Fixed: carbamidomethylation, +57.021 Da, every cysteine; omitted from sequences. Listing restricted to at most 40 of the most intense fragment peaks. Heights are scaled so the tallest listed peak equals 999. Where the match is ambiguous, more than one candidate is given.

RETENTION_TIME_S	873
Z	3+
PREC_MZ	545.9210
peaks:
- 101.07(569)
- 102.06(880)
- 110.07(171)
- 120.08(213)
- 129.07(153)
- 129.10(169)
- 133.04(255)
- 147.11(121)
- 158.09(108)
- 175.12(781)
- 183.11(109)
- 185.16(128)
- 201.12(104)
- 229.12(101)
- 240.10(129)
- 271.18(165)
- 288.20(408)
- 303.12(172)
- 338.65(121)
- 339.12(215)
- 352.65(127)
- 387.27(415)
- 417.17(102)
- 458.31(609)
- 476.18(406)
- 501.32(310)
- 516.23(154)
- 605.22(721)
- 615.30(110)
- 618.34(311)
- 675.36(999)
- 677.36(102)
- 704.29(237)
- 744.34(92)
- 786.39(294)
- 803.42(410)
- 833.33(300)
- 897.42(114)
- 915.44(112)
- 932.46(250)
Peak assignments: -
Best candidate: no peptide assigned
Precursor neutral mass: 1634.741 Da

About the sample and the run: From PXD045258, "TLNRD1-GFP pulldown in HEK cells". Source organism: Homo sapiens. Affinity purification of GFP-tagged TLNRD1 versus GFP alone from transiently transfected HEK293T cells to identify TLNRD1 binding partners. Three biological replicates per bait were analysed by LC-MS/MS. Sample details: strain: HEK293T; material: cell lysate; genotype: transient expression of GFP-TLNRD1; treatment: GFP-TLNRD1 bait; medium: DMEM with 10% fetal bovine serum; extract: GFP-Trap pulldown. The protease here was trypsin. Measured on Orbitrap Fusion Lumos (HCD).